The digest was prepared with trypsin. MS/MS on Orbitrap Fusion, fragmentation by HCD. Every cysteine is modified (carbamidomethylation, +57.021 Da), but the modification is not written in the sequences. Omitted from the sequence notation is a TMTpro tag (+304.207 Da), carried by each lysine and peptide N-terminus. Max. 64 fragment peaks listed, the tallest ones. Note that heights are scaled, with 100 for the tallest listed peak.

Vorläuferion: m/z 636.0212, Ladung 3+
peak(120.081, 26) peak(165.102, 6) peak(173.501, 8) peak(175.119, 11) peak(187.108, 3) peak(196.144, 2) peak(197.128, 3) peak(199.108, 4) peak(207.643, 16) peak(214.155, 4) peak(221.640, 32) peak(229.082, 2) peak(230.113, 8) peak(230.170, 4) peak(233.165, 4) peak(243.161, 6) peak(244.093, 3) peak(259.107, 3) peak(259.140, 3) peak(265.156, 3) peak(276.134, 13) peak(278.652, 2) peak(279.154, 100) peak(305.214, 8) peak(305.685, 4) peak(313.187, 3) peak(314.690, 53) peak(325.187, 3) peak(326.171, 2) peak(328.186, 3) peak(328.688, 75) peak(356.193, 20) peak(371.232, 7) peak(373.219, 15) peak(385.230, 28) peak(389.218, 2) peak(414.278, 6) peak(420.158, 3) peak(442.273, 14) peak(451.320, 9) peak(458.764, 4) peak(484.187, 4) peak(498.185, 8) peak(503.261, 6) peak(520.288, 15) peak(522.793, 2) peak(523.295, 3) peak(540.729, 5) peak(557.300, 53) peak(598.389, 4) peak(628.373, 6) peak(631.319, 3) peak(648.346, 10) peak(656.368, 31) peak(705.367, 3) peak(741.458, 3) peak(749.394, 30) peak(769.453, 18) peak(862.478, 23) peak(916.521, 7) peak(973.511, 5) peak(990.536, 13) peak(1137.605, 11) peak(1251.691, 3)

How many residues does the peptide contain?
Residues: 13.

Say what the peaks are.
120.081,Imm-F
175.119,y1
199.108,internal PT
221.640,b1++
230.113,internal TQ
259.140,y2-NH3
276.134,internal FQ
279.154,b2++
305.214,whole tag
328.186,internal DVL
328.688,b3++
356.193,y3-NH3
373.219,y3
385.230,b4++
389.218,internal LFQ
414.278,a1
442.273,b1
458.764,b5++
503.261,y4-NH3
520.288,y4
522.793,b6++
523.295,b6++ isotope
557.300,b2
628.373,a3
631.319,y5-NH3
648.346,y5
656.368,b3
741.458,a4
749.394,y6
769.453,b4
862.478,y7
916.521,b5
973.511,y8-NH3
990.536,y8
1137.605,y9

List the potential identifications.
  HDVLFQITQFPTR (confidence 99%)

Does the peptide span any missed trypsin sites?
The peptide contains none.

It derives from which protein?
Chondroitin sulfate proteoglycan 4 (Cspg4, Q00657), residues 1749 to 1761.

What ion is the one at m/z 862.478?
What appears at m/z 862.478 is y7, namely the last 7 residues (ITQFPTR), charge 1+.